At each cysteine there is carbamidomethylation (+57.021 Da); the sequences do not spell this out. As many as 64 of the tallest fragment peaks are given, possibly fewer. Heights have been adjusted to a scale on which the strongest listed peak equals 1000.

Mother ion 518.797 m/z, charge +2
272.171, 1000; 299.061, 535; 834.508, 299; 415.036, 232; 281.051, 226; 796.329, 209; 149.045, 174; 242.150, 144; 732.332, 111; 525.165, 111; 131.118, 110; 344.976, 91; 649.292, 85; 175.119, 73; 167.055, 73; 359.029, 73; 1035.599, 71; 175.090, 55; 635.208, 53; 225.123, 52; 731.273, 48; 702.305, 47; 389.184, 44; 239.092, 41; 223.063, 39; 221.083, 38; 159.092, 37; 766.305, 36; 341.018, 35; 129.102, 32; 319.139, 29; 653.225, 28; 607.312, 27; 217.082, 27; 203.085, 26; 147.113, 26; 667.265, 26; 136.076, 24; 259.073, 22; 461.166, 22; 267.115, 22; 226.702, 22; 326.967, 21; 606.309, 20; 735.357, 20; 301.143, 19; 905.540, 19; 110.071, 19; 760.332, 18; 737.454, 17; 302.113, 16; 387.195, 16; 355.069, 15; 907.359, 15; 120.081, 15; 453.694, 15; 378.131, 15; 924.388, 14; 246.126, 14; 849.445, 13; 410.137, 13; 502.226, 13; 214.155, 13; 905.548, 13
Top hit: MAPSYVLKK 90%
Monoisotopic mass: 1035.5787 Da; Intensity explained: 10%; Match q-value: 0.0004; Protein match: Ubiquitin carboxyl-terminal hydrolase 20 (USP20, Q9Y2K6); Residues: 417-425; Neutral mass: 1035.579 Da; Order not fixed by the main ion series: S4-K8
Matched peaks: 834.508 [y7] | 175.090 [a2] | 129.102 [y1-H2O] | 203.085 [b2] | 147.113 [y1] | 136.076 [imm. Y] | 737.454 [y6] | 905.548 [y8]

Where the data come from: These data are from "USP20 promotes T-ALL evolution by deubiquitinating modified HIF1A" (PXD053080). Sample organism: Homo sapiens. Recorded for this sample: material: cell lysate immunoprecipitate; genotype: USP20-Flag overexpression; treatment: anti-Flag (USP20-Flag) pull-down. Cleaved with trypsin. Data were collected on Orbitrap Exploris 480. Note that fragments of known charge are reported as if singly charged.